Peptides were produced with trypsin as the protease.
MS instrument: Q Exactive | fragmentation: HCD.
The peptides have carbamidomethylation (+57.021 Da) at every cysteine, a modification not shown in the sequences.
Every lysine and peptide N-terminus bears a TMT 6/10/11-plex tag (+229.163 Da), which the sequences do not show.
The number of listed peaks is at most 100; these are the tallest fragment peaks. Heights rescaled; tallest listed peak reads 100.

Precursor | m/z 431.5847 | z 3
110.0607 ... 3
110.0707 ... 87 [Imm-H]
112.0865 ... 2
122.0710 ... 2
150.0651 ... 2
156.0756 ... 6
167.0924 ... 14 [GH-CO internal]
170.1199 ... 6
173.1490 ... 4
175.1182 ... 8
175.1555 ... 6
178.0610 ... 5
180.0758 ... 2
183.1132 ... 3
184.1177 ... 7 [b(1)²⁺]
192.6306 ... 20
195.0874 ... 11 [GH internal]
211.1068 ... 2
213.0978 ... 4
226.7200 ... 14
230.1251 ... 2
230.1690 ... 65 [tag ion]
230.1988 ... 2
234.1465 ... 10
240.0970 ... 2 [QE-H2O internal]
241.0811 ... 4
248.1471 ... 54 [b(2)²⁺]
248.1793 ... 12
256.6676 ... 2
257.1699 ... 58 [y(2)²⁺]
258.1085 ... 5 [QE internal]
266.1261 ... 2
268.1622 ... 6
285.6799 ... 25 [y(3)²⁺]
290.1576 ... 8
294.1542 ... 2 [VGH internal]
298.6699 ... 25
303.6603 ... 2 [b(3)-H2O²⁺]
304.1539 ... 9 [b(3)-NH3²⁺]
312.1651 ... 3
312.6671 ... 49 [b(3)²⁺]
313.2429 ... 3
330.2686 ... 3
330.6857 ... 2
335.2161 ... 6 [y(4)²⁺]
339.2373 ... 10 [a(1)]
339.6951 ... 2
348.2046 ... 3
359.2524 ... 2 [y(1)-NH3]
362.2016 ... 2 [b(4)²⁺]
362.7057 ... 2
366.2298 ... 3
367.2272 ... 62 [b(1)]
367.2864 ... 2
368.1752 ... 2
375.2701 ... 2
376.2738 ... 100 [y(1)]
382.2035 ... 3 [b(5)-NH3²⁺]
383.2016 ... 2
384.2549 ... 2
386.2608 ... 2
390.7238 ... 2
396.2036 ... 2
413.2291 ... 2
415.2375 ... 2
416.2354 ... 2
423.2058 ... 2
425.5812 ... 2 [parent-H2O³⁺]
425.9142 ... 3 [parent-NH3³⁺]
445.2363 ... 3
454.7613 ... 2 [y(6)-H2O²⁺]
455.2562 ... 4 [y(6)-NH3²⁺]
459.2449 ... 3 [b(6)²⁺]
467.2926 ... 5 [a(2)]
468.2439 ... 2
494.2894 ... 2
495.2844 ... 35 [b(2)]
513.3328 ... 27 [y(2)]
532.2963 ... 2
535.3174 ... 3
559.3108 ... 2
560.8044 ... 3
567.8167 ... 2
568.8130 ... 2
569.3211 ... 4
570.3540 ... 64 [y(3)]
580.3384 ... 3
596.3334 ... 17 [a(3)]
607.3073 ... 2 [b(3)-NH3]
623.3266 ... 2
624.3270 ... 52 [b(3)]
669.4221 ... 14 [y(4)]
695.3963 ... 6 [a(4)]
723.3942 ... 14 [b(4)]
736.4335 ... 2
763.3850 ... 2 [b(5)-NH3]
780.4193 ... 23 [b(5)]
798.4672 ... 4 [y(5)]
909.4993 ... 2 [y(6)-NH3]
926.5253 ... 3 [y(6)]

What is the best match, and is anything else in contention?
HQEVGHK
Match confidence: 99%

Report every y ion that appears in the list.
y1, y2, y3, y4, y5 and y6.

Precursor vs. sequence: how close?
Since the calculated m/z is 431.5874, the error works out to -6.2 ppm.